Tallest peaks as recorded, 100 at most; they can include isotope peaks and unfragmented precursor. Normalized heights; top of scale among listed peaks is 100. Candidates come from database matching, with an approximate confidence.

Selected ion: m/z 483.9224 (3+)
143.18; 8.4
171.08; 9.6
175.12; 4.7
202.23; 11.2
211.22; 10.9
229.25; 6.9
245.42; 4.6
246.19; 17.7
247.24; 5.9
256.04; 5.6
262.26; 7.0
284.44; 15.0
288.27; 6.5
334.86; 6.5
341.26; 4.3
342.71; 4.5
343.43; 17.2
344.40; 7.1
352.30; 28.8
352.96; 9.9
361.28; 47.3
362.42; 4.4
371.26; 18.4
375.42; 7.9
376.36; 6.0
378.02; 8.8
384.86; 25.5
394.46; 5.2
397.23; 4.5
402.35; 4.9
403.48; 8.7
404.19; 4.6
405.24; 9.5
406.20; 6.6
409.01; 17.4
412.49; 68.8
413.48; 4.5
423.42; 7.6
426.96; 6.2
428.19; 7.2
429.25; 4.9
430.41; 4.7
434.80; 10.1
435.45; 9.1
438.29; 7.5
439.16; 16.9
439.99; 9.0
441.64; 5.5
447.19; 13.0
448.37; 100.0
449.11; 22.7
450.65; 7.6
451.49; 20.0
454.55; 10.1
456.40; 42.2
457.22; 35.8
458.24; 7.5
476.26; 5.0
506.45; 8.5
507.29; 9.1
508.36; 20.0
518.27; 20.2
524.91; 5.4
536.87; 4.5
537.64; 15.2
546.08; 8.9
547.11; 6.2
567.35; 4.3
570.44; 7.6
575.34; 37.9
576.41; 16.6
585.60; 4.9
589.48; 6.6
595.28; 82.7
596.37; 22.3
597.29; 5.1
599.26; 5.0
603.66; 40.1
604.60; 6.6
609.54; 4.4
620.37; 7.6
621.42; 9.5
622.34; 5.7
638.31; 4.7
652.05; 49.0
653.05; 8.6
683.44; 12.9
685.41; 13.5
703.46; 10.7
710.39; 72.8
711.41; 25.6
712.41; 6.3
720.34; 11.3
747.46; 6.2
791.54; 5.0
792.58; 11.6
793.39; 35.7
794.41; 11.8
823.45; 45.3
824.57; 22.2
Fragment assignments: 595.28 b_10²⁺, 652.05 y_11²⁺, 361.28 y_3, 603.66 y_10²⁺, 575.34 y_5, 352.30 y_6²⁺, 409.01 y_7²⁺, 576.41 y_5 iso1, 703.46 y_6, 262.26 y_2, 747.46 b_6, 476.26 y_4, 175.12 y_1, 362.42 y_3 iso1
Candidate: M[+15.9949]PNQFLKVDVSR
Reliability: 0.99
Modifications: oxidation on M1
Molecular formula: C63H104N18O19S
Calculated mass: 1448.7446 Da
Precursor error: +0.5 ppm
Share of listed intensity explained: 24%
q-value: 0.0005
Source protein: Ryanodine receptor 2 (Ryr2, E9Q401)
Protein positions: 1600-1611
Residues the ladder does not order: N3-F5

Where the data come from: Derived from Mus musculus. The study maps proteins that bind the cardiac ryanodine receptor RyR2 in mouse ventricles and asks how phosphorylation at serine 2814 changes these interactions. Wild-type ventricular lysates were pulled down with anti-RyR2 antibody, IgG isotype control or beads only. Parallel anti-RyR2 pull-downs were done from wild-type, S2814A (non-phosphorylatable) and S2814D (phosphomimetic) knock-in mice. The sample was digested using trypsin. How were the spectra acquired? On LTQ Orbitrap Discovery, using CID. MS2 resolution: low (0.5 m/z tolerance).